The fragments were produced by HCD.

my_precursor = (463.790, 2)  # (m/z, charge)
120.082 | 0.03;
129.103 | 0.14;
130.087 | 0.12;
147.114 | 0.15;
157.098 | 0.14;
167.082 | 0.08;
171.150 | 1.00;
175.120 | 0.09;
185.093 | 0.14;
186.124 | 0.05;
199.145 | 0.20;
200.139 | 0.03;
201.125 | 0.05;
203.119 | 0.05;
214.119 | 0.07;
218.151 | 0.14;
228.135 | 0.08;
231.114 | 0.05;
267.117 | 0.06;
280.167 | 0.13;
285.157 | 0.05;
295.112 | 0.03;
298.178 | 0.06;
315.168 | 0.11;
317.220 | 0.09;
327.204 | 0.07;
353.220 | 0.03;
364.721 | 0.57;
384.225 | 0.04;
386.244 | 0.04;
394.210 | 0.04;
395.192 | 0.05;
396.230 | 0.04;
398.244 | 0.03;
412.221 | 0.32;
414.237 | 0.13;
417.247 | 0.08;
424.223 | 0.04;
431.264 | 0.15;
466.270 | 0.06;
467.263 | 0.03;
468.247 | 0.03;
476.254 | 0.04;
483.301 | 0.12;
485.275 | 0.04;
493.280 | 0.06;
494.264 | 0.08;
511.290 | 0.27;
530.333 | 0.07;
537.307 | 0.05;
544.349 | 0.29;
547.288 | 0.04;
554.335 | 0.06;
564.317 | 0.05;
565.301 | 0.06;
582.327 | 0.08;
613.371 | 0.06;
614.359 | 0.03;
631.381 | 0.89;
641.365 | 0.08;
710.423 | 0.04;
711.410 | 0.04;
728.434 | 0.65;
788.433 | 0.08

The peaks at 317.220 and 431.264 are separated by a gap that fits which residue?
The interval measures 114.044 and matches asparagine (N), residue mass 114.043.

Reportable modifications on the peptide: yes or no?
No.

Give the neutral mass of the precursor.
Mass (neutral) 925.565 Da, computed as (m/z − 1.00728) × 2.

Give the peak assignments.
147.114 → y1
218.151 → y2
317.220 → y3
431.264 → y4
544.349 → y5
631.381 → y6
728.434 → y7
364.721 → y7(2+)
199.145 → b2
129.103 → y1-H2O
130.087 → y1-NH3
200.139 → y2-H2O
201.125 → y2-NH3
414.237 → y4-NH3
613.371 → y6-H2O
614.359 → y6-NH3
710.423 → y7-H2O
711.410 → y7-NH3
171.150 → a2
157.098 → int. PS-CO
167.082 → int. PS-H2O
185.093 → int. PS
186.124 → int. NV-CO
214.119 → int. NV
228.135 → int. LN
280.167 → int. PSL-H2O
285.157 → int. NVA
298.178 → int. PSL
315.168 → int. SLN
327.204 → int. LNV
398.244 → int. LNVA
412.221 → int. PSLN
511.290 → int. PSLNV
582.327 → int. PSLNVA

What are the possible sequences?
VVPSLNVAK, 0.99

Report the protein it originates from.
Exocyst complex component 3 (EXOC3, O60645), residues 734 to 742.

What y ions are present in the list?
y1, y2, y3, y4, y5, y6 and y7.

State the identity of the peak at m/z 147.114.
Ion: y1. m/z: 147.114. Corresponds to the last residue (K), charge 1+.